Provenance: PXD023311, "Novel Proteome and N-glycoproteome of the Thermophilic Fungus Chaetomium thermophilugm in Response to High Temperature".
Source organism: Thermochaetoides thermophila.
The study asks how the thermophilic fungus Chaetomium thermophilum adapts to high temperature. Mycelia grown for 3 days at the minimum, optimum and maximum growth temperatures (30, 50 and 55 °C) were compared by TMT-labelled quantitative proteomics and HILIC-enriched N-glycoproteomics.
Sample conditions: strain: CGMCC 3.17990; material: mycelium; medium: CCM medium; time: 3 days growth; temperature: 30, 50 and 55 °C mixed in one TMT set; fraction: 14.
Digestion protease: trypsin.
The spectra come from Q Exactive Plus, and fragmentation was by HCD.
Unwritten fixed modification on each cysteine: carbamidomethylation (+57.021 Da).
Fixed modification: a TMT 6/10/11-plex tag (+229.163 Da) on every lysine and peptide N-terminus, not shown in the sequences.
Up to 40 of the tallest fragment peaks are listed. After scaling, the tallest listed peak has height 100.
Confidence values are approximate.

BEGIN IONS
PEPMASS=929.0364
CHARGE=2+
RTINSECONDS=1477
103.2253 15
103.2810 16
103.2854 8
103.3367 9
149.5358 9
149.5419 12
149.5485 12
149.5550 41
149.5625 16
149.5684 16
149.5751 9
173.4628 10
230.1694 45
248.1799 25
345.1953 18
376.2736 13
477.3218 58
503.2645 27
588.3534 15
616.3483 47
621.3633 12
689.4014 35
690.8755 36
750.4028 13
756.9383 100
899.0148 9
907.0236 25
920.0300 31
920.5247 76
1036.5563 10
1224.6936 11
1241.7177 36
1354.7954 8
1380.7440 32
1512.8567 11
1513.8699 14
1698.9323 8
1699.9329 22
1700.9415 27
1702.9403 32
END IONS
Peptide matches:
#1 DGTLPWLRPDTK (99%)
Modified residues: only the fixed ones
Mass error: +1.1 ppm
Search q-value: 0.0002
Source protein: S-adenosylmethionine synthase (CTHT_0009260, G0S098)
Position in protein: 173-184
Taxon: Chaetomium thermophilum
Stretches of unproven order: G2-T3, P5-R8, P9-D10
Fragment matches:
376.2736 → y1 +K
477.3218 → y2 +T
689.4014 → y4 +PD
1241.7177 → y8
621.3633 → y8 2+
1354.7954 → y9 +L
1512.8567 → y11 +GT
756.9383 → y11 2+
345.1953 → b1 +D
503.2645 → b3 +GT
616.3483 → b4 +L
1380.7440 → b10
690.8755 → b10 2+
1224.6936 → y8-NH3
588.3534 → a4
920.0300 → prec-H2O 2+
920.5247 → prec-NH3 2+
230.1694 → whole tag
1513.8699 → y11 13C